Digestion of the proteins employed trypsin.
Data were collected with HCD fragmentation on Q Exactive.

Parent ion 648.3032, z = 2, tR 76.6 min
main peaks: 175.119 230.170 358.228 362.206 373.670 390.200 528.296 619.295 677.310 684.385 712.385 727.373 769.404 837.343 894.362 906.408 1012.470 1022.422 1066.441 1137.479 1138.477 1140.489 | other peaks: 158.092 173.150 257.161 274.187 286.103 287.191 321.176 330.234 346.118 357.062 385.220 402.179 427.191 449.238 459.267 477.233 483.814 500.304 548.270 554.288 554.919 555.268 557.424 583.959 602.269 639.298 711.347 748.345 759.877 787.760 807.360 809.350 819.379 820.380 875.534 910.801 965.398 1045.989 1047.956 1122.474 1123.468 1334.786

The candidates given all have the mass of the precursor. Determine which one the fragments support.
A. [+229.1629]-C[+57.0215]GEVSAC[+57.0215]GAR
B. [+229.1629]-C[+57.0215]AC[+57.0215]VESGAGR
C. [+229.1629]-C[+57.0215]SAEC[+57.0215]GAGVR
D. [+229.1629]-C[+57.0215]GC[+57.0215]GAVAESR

The answer is C, [+229.1629]-C[+57.0215]SAEC[+57.0215]GAGVR. Matched fragment ions of the b and y series: 3 for A, 3 for B, 15 for C and 3 for D.

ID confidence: confident
Peaks accounted for:
ion	m/z
y1	175.119
y2	274.187
y5	459.267
y6	619.295
y7	748.345
y8	819.379
y9	906.408
b1	390.200
b2	477.233
b3	548.270
b4	677.310
b5	837.343
b6	894.362
b7	965.398
b8	1022.422
y1-NH3	158.092
y2-NH3	257.161
y4-NH3	385.220
y6-NH3	602.269
a1	362.206
a2	449.238
a5	809.350
p-H2O++	639.298
int C[+57.0215]GAG	346.118
cleaved tag	230.170